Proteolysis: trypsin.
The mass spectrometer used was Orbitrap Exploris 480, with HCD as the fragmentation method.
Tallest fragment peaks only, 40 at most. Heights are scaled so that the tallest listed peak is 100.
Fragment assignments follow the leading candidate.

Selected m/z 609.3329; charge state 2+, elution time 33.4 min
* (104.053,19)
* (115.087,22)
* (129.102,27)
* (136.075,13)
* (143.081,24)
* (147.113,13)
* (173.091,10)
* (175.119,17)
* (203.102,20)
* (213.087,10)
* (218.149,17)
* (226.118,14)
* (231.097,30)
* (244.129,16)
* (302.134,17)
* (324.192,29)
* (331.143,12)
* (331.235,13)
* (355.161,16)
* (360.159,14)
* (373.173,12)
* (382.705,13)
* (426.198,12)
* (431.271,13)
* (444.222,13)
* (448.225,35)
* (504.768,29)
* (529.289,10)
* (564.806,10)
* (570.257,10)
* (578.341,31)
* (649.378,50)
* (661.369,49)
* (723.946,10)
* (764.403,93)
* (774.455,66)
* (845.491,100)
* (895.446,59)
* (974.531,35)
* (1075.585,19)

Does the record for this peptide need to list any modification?
The answer is no.

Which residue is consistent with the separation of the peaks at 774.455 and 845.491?
The spacing comes out at 71.036. That corresponds to alanine (A), residue mass 71.037.

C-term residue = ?
The residue is lysine (K).

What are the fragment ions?
y8 at 845.491 | y7 at 774.455 | y6 at 661.369 | y9 at 974.531 | internal TE at 231.097 | y1-H2O at 129.102 | b2 at 143.081 | a2 at 115.087 | internal TE-CO at 203.102 | y10 at 1075.585 | y2 at 218.149 | internal ATE at 302.134 | b4-H2O at 355.161 | b3 at 244.129 | b3-H2O at 226.118 | y1 at 147.113 | y3 at 331.235 | b5-H2O at 426.198 | internal LCN at 331.143 | b4 at 373.173 | internal TE-H2O at 213.087 | y11-H2O^2+ at 564.806 | y10-H2O^2+ at 529.289 | internal AT at 173.091

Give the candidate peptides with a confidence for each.
AATEALCNLLAK
P(correct): 99%

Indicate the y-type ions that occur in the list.
y1, y2, y3, y6, y7, y8, y9 and y10.

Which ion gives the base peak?
That's y8 at m/z 845.491, in other words the last 8 residues (ALCNLLAK), charge 1+.